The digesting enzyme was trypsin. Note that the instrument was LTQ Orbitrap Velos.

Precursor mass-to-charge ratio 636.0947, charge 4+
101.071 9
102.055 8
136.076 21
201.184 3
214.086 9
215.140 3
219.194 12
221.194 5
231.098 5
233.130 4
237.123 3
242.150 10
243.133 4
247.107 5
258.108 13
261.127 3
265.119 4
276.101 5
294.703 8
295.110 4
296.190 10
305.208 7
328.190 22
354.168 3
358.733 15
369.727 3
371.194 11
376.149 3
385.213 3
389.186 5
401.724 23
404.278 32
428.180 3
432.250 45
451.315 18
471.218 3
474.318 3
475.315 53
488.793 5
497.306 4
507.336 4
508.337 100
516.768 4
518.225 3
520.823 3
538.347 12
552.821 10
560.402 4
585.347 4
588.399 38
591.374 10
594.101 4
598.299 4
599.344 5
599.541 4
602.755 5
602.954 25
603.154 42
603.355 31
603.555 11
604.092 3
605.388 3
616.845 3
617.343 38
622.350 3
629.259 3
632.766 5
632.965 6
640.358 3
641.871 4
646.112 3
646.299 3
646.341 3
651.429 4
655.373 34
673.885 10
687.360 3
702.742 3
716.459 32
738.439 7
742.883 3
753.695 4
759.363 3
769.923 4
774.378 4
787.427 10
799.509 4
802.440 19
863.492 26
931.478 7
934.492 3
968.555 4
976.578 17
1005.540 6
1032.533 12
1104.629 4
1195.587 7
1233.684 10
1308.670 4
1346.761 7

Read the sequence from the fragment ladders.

Charge 4+ and m/z 636.0947 put the neutral mass of the precursor at 2540.350 Da.

y ions read from the C-terminal end; the starting point is water plus a proton (19.018):
y1 451.315: +432.297 = K(+304.21)
y2 508.337: +57.022 = G
y3 655.373: +147.036 = M(+15.99)
y4 802.440: +147.067 = F
y5 931.478: +129.038 = E
y6 1032.533: +101.055 = T
y7 1195.587: +163.054 = Y
y8 1308.670: +113.083 = L/I
Spacing between the final y ion and MH+: 1232.69 = a gap, left open

b ladder (N-terminus first), start = proton (1.007):
b1 404.278: +403.271 = V with the terminal +304.21
b2 475.315: +71.037 = A
b3 588.399: +113.084 = L/I
b4 716.459: +128.060 = Q
b5 863.492: +147.033 = M(+15.99)
b6 976.578: +113.086 = L/I
b7 1104.629: +128.051 = Q
b8 1233.684: +129.055 = E
b9 1346.761: +113.077 = L/I

Peptide match (+304.21)-VAIQM(+15.99)LQELYTEFM(+15.99)GK(+304.21); calc. mass 2540.348 Da. The mass differences alone cannot distinguish L from I.

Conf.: 99%
Peak assignments: 451.315 (y1); 508.337 (y2); 655.373 (y3); 328.190 (y3++); 802.440 (y4); 401.724 (y4++); 931.478 (y5); 1032.533 (y6); 516.768 (y6++); 1195.587 (y7); 598.299 (y7++); 1308.670 (y8); 404.278 (b1); 475.315 (b2); 588.399 (b3); 716.459 (b4); 863.492 (b5); 976.578 (b6); 1104.629 (b7); 1233.684 (b8); 1346.761 (b9); 591.374 (y3-CH4SO); 296.190 (y3-CH4SO++); 738.439 (y4-CH4SO); 369.727 (y4-CH4SO++); 774.378 (y10-H2O++); 560.402 (a3); 215.140 (internal EL-CO); 231.098 (internal TE); 233.130 (internal M(+15.99)L-CO); 237.123 (internal YT-CO); 242.150 (internal IQ); 243.133 (internal EL); 247.107 (internal YT-H2O); 258.108 (internal QE); 261.127 (internal M(+15.99)L); 265.119 (internal YT); 276.101 (internal QM(+15.99)); 295.110 (internal FM(+15.99)); 389.186 (internal IQM(+15.99)); 518.225 (internal M(+15.99)LQE); 101.071 (imm. Q); 102.055 (imm. E); 136.076 (imm. Y)